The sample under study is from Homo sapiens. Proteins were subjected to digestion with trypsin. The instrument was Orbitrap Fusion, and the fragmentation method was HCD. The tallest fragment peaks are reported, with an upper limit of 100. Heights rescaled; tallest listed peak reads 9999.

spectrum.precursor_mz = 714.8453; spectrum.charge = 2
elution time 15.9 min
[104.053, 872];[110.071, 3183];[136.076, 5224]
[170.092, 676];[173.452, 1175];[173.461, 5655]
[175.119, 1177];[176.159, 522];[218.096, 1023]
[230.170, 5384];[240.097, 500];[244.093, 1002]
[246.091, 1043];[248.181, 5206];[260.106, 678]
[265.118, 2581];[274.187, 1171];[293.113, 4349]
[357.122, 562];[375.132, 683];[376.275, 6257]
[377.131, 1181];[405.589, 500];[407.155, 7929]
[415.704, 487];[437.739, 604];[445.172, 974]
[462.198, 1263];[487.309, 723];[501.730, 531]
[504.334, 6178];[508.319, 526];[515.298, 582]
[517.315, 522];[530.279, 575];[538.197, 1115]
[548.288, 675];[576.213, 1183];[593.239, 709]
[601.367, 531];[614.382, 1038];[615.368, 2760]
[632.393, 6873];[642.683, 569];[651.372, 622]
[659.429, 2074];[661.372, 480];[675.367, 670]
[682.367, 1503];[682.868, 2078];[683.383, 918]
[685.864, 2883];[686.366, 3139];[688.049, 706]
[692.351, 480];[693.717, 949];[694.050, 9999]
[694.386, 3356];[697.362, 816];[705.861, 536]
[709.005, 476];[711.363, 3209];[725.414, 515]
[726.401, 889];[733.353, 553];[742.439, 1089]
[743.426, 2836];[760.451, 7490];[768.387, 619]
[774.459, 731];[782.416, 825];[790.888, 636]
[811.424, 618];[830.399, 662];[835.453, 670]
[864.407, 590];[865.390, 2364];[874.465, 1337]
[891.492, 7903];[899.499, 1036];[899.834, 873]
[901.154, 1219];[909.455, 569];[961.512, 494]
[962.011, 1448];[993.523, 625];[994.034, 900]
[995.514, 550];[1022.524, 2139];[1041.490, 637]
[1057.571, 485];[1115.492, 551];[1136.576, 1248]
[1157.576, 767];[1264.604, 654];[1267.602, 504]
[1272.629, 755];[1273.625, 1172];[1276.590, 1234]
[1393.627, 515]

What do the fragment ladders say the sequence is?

The 2+ precursor ion, m/z 714.8453, has neutral mass 1427.676 Da.

y-ion ladder, read starting at the C-terminus, from H2O plus a proton (19.018):
y1 376.275: +357.257 = K(+229.16)
y2 504.334: +128.059 = Q
y3 632.393: +128.059 = Q
y4 760.451: +128.058 = Q
y5 891.492: +131.041 = M
y6 1022.524: +131.032 = M
y7 1136.576: +114.052 = N
Taking the last y ion from MH+ leaves 292.11 = a gap that fits E + Y (order open)

The b series is read from the N-terminus and starts from a proton (1.007):
b2 293.113: +292.106 = a gap that fits E + Y (order open)
b3 407.155: +114.042 = N
b4 538.197: +131.042 = M

That gives (292.106 Da)NMMQQQK(tmt); these steps do not settle the rest.

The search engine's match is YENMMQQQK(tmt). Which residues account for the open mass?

- YE: calculated 292.106, observed 292.106
Total: 1427.674 Da calculated, 1427.676 Da from the precursor.

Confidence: almost certain
Explained peaks:
y1 +K(tmt)	376.275
y2 +Q	504.334
y3 +Q	632.393
y4 +Q	760.451
y5 +M	891.492
y6 +M	1022.524
y7 +N	1136.576
b2 +YE	293.113
b3 +N	407.155
b4 +M	538.197
y2-NH3	487.309
y3-H2O	614.382
y3-NH3	615.368
y4-H2O	742.439
y4-NH3	743.426
y5-NH3	874.465
y5-NH3^2	437.739
a2	265.118
internal NM-CO	218.096
internal EN	244.093
internal NM	246.091
internal MQ	260.106
internal ENM-H2O	357.122
internal ENM	375.132
internal NMM	377.131
M immonium	104.053
Y immonium	136.076
cleaved tag	230.170